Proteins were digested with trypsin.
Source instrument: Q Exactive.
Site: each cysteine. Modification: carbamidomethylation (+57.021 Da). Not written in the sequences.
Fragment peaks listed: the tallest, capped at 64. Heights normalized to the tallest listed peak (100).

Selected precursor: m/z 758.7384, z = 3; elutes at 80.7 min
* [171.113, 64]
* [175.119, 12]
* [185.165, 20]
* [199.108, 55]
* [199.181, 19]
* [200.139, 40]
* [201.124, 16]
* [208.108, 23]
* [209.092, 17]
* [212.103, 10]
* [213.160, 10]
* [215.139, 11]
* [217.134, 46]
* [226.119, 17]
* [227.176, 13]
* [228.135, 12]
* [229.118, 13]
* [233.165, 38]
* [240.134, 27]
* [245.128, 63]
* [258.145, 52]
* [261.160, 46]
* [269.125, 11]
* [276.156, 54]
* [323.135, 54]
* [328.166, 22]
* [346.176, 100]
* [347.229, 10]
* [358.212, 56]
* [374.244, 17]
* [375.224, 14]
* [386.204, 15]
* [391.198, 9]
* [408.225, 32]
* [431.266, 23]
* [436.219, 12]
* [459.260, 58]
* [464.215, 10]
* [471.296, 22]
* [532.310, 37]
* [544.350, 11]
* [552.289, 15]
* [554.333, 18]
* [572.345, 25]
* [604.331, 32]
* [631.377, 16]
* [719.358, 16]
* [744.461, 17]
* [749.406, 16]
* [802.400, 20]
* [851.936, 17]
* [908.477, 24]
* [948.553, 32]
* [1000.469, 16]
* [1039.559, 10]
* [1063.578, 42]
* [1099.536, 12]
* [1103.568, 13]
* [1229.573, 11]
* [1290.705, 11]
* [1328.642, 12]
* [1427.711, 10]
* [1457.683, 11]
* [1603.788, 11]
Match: TPFLLVGTQVDLRDDAGTVEK
Confidence: confident, 99%
Alternative assignments: none
Mods: none; Precursor error: +1.3 ppm; Intensity explained: 48%; Bond coverage: 10 of 20
Fragment ions: 171.11 a2; 199.11 b2; 258.15 y2-H2O; 276.16 y2; 328.17 b3-H2O; 346.18 b3; 358.21 internal PFL; 374.24 internal FLL; 375.22 y3; 386.20 internal VGTQ; 431.27 a4; 459.26 b4; 471.30 internal PFLL; 544.35 a5; 552.29 y10^2; 554.33 b5-H2O; 572.35 b5; 604.33 y6; 719.36 y7; 802.40 y15^2; 851.94 y16^2; 908.48 y17^2; 1103.57 y10; 1427.71 y13-H2O; 1603.79 y15